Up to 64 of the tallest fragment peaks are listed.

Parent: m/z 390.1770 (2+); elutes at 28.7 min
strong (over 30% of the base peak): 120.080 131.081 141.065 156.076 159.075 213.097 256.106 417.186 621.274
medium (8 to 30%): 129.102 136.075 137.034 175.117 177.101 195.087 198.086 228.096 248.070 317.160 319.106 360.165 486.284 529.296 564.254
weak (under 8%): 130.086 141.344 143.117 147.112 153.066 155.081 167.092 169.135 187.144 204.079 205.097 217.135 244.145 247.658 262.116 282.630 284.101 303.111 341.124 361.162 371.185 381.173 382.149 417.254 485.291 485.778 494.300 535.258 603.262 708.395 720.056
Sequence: GTGFGFGH 0.99
Formula: C36H46N10O10; Monoisotopic mass: 778.3398 Da; Bond coverage: 6 of 7; Source protein: Uncharacterized protein ZC262.2 (ZC262.2, P34594); Organism: Caenorhabditis elegans; Precursor neutral mass: 778.339 Da
Fragment assignments: 156.076 y1, 213.097 y2, 360.165 y3, 417.186 y4, 564.254 y5, 282.630 y5^2, 621.274 y6, 159.075 b2, 195.087 y2-H2O, 141.065 b2-H2O, 198.086 b3-H2O, 131.081 a2, 381.173 p-H2O^2, 177.101 internal-GF-CO, 205.097 internal-GF, 262.116 internal-GFG, 120.080 Imm-F

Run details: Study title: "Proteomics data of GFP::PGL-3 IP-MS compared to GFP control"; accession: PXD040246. The origin of the sample is Caenorhabditis elegans. Conditions of this sample: material: embryos; treatment: heat stress (26 °C); extract: GFP-Trap immunoprecipitation. Digested with trypsin. Acquired on Orbitrap Exploris 480 with HCD.